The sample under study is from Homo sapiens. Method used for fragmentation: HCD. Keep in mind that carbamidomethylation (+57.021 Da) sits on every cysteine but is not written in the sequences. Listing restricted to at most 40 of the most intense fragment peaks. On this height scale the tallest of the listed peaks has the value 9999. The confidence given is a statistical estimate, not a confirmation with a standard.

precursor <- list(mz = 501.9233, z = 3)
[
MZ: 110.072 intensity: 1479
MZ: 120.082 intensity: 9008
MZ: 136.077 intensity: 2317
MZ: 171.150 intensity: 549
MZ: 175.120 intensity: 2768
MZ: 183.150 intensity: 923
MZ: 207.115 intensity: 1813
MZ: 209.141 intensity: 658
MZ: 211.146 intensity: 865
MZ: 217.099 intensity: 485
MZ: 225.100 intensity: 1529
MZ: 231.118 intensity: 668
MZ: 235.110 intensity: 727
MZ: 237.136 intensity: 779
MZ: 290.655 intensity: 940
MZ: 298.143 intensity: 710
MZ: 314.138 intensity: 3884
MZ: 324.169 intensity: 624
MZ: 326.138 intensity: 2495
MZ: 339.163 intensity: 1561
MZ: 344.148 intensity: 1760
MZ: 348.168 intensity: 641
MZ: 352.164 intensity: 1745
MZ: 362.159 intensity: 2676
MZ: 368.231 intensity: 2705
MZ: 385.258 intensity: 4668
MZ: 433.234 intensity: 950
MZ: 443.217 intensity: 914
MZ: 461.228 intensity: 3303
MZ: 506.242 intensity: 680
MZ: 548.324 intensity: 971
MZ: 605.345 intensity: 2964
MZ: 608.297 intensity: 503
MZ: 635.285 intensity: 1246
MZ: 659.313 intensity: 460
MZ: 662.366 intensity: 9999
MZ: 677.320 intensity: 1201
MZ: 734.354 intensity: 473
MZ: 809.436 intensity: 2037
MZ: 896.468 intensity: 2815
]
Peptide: HSHVFSFGGYPLR
Assignment confidence: 99%
Calculated monoisotopic mass: 1502.7419 Da
Neutral mass: 1502.748 Da
What each peak is: 110.072 -> H immonium, 120.082 -> F immonium, 136.077 -> Y immonium, 175.120 -> y_1, 183.150 -> internal PL-CO, 207.115 -> internal FS-CO, 209.141 -> internal HV-CO, 211.146 -> internal PL, 217.099 -> internal FS-H2O, 225.100 -> b_2, 231.118 -> b_4^2+, 235.110 -> internal FS, 237.136 -> internal HV, 324.169 -> internal SHV, 339.163 -> b_6-H2O^2+, 344.148 -> b_3-H2O, 348.168 -> b_6^2+, 362.159 -> b_3, 368.231 -> y_3-NH3, 385.258 -> y_3, 433.234 -> a_4, 443.217 -> b_4-H2O, 461.228 -> b_4, 548.324 -> y_4, 605.345 -> y_5, 608.297 -> b_5, 662.366 -> y_6, 677.320 -> b_6-H2O, 809.436 -> y_7, 896.468 -> y_8